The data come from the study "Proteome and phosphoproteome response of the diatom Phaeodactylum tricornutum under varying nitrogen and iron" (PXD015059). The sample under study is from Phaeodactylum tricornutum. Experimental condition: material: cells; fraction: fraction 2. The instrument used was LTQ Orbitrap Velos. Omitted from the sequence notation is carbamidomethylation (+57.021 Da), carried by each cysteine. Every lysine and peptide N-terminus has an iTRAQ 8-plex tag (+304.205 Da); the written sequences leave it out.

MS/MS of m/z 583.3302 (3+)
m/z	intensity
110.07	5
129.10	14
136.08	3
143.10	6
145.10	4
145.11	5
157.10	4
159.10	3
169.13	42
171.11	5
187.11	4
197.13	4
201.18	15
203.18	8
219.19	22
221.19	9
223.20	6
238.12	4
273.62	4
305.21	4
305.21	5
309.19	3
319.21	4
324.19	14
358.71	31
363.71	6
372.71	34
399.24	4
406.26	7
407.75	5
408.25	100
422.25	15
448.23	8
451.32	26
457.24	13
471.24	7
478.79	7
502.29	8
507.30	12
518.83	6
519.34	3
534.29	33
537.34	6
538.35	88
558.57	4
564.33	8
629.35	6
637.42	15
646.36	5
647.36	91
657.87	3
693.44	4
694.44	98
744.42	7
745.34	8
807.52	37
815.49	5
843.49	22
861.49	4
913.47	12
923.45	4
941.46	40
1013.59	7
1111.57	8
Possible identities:
  TTGT[+79.9663]PVLGVSK (confidence 0.99)
Modifications: phosphorylation on T4
Molecular formula: C60[13C]14H131N18[15N]2O25P
Theoretical neutral mass: 1746.9742 Da
Explained intensity: 56%
Bonds covered: 8 of 10
Observed mass: 1746.969 Da
Residues the ladder does not order: T2-G3, P5-V6
Interpreted peaks: 129.10 (internal GV-CO), 157.10 (internal GV), 169.13 (internal PV-CO), 171.11 (internal LG), 187.11 (internal VS), 197.13 (internal PV), 305.21 (intact tag), 319.21 (y3++), 406.26 (b1), 451.32 (y1), 538.35 (y2), 564.33 (b3), 637.42 (y3), 647.36 (b4-H3PO4), 694.44 (y4), 744.42 (b5-H3PO4), 745.34 (b4), 807.52 (y5), 843.49 (b6-H3PO4), 913.47 (a6), 923.45 (b6-H2O), 941.46 (b6), 1013.59 (b8-H3PO4), 1111.57 (b8)